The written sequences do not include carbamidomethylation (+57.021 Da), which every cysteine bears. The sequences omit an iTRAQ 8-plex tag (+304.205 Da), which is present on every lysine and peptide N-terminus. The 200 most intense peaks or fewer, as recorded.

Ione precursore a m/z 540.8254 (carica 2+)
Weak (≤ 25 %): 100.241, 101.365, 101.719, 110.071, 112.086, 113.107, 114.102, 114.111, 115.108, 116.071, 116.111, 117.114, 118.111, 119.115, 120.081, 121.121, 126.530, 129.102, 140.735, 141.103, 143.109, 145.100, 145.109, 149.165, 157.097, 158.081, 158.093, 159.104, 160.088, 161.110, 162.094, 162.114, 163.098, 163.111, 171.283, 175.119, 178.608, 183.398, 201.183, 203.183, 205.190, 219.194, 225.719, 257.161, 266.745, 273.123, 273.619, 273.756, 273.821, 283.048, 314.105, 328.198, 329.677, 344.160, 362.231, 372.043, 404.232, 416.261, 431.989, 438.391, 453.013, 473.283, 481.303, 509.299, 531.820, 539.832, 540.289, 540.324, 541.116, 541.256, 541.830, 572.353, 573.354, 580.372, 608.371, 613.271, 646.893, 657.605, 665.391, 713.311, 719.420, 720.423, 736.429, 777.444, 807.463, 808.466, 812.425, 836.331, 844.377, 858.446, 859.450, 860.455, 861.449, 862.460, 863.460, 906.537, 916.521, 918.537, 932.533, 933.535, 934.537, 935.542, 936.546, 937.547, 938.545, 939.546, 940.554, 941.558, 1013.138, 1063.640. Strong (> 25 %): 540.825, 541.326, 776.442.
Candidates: {"GFVGAAVR": "99%"}
Mods: only the fixed ones
Chemical formula: C42[13C]7H81N14[15N]O12
Calculated mass: 1079.6394 Da
Stretches of unproven order: none
Fragment assignments: 112.086 is imm(R-NH3), 113.107 is reporter ion, 114.102 is reporter ion, 114.111 is reporter ion, 115.108 is reporter ion, 116.111 is reporter ion, 117.114 is reporter ion, 118.111 is reporter ion, 119.115 is reporter ion, 121.121 is reporter ion, 158.093 is y1-NH3+, 175.119 is y1+, 257.161 is y2-NH3+, 328.198 is y3-NH3+, 362.231 is b1+, 416.261 is y4+, 473.283 is y5+, 481.303 is a2+, 509.299 is b2+, 531.820 is precursor-H2O++, 540.825 is precursor++, 541.326 is precursor++ isotope, 541.830 is precursor++ 2nd isotope, 572.353 is y6+, 573.354 is y6+ isotope, 580.372 is a3+, 608.371 is b3+, 665.391 is b4+, 719.420 is y7+, 720.423 is y7+ isotope, 736.429 is b5+, 807.463 is b6+, 808.466 is b6+ isotope, 906.537 is b7+

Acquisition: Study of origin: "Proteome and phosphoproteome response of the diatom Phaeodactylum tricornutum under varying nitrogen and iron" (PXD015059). Species of origin: Phaeodactylum tricornutum. Sample details: material: cells; fraction: fraction 4. Instrument for these spectra: LTQ Orbitrap Velos.